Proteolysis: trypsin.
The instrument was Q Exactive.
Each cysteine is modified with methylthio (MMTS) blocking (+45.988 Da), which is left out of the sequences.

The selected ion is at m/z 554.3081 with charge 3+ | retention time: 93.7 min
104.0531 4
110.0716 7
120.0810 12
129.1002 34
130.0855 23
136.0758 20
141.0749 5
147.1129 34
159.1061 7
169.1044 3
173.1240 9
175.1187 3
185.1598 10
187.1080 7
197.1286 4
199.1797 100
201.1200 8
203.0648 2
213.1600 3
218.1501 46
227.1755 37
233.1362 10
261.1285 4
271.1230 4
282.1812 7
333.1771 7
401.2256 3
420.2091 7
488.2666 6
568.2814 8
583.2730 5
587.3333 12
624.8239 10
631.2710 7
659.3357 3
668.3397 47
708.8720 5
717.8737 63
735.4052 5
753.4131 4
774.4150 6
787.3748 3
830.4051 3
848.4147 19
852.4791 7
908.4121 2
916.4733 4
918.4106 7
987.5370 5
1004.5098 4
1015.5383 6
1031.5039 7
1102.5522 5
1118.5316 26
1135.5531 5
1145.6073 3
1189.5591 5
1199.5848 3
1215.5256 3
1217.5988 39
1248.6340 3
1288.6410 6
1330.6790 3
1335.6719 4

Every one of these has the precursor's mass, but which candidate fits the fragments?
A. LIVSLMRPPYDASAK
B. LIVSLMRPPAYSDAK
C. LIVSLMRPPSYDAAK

Select B (LIVSLMRPPAYSDAK).

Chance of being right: 0.99
Matched peaks:
* 199.1797 = a2
* 717.8737 = y13(2+)
* 668.3397 = y12(2+)
* 218.1501 = y2
* 227.1755 = b2
* 147.1129 = y1
* 1118.5316 = y10-17
* 130.0855 = y1-17
* 136.0758 = immonium Y
* 848.4147 = y8
* 624.8239 = y11(2+)
* 568.2814 = y10(2+)
* 631.2710 = internal PPAYSD
* 187.1080 = internal VS
* 333.1771 = y3
* 420.2091 = y4
* 774.4150 = y14(2+)
* 488.2666 = internal SLMR
* 708.8720 = y13-18(2+)
* 583.2730 = y5
* 1135.5531 = y10
* 1335.6719 = y12
* 1004.5098 = y9
* 104.0531 = immonium M
* 213.1600 = internal IV
* 1248.6340 = y11
* 830.4051 = y8-18
* 659.3357 = y12-18(2+)
* 203.0648 = internal SD